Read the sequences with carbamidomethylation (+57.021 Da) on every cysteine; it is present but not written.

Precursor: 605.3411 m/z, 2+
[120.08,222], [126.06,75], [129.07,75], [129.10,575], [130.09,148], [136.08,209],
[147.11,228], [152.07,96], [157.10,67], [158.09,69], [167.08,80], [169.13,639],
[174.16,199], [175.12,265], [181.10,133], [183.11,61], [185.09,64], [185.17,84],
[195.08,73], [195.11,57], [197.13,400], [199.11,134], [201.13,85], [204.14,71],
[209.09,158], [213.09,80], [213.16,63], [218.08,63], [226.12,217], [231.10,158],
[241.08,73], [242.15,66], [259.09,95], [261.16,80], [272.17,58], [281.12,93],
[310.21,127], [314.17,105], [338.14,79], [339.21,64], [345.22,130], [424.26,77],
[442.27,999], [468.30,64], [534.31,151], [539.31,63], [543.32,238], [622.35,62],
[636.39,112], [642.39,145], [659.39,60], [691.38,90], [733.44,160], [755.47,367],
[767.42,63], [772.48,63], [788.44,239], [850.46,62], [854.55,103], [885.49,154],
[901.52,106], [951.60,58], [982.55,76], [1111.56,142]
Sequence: EEPVIVTPPTK - 99%
Mods: none
Elemental formula: C55H92N12O18
Share of listed intensity explained: 38%
Backbone bonds with an ion: 8 of 10
Species: Homo sapiens
Assignments:
[120.08,222] <unknown>, [126.06,75] <unknown>, [129.07,75] <unknown>, [129.10,575] <y1-H2O>, [130.09,148] <y1-NH3>, [136.08,209] <unknown>,
[147.11,228] <y1>, [152.07,96] <unknown>, [157.10,67] <unknown>, [158.09,69] <unknown>, [167.08,80] <unknown>, [169.13,639] <unknown>,
[174.16,199] <unknown>, [175.12,265] <unknown>, [181.10,133] <unknown>, [183.11,61] <unknown>, [185.09,64] <unknown>, [185.17,84] <unknown>,
[195.08,73] <unknown>, [195.11,57] <unknown>, [197.13,400] <unknown>, [199.11,134] <unknown>, [201.13,85] <unknown>, [204.14,71] <unknown>,
[209.09,158] <unknown>, [213.09,80] <unknown>, [213.16,63] <unknown>, [218.08,63] <unknown>, [226.12,217] <unknown>, [231.10,158] <a2>,
[241.08,73] <b2-H2O>, [242.15,66] <unknown>, [259.09,95] <b2>, [261.16,80] <unknown>, [272.17,58] <unknown>, [281.12,93] <unknown>,
[310.21,127] <internal PVI>, [314.17,105] <unknown>, [338.14,79] <b3-H2O>, [339.21,64] <unknown>, [345.22,130] <y3>, [424.26,77] <y4-H2O>,
[442.27,999] <y4>, [468.30,64] <unknown>, [534.31,151] <unknown>, [539.31,63] <unknown>, [543.32,238] <y5>, [622.35,62] <unknown>,
[636.39,112] <unknown>, [642.39,145] <y6>, [659.39,60] <unknown>, [691.38,90] <unknown>, [733.44,160] <unknown>, [755.47,367] <y7>,
[767.42,63] <unknown>, [772.48,63] <unknown>, [788.44,239] <unknown>, [850.46,62] <unknown>, [854.55,103] <y8>, [885.49,154] <unknown>,
[901.52,106] <unknown>, [951.60,58] <y9>, [982.55,76] <unknown>, [1111.56,142] <unknown>

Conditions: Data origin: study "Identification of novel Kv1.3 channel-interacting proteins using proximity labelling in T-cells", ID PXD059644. Taxon: Homo sapiens. Experimental condition: strain: Jurkat clone E6-1; material: cells; medium: RPMI-1640 with 10% FBS. The proteins had been digested by trypsin. Which instrument? Q Exactive. Fragments with a clear isotope pattern were recalculated as singly charged ions.